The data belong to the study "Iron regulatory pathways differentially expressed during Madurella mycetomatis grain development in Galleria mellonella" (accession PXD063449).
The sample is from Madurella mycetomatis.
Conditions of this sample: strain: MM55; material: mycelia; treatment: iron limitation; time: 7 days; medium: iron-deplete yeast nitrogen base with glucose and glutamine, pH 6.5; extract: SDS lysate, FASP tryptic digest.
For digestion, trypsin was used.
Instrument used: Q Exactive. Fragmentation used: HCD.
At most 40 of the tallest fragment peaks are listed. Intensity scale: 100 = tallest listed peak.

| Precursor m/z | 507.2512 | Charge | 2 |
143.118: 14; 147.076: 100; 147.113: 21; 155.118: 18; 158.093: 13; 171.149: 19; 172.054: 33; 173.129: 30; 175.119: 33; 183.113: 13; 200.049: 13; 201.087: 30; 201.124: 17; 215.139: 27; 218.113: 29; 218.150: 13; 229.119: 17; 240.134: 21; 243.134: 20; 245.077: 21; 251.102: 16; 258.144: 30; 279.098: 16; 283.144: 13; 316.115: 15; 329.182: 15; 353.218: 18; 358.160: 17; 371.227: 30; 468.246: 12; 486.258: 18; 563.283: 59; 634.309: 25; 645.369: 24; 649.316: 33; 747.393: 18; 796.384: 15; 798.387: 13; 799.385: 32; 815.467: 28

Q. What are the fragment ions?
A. 147.076 -> y1, 201.087 -> y2-NH3, 218.113 -> y2, 240.134 -> b2-H2O, 258.144 -> b2, 353.218 -> b3-H2O, 358.160 -> internal ELD, 371.227 -> b3, 468.246 -> b4-H2O, 486.258 -> b4, 649.316 -> b5, 796.384 -> b6

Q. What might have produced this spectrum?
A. KELDYFAQ
Certainty: 0.99

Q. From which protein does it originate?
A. Phosphoglycerate kinase (MMYC01_206016, A0A175W3X8), residues 192 to 199.

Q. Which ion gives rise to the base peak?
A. m/z 147.076 corresponds to y1, i.e. the last residue (Q), charge 1+.

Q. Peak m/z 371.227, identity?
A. The ion b3 gives the peak at m/z 371.227; it corresponds to the first 3 residues (KEL), charge 1+.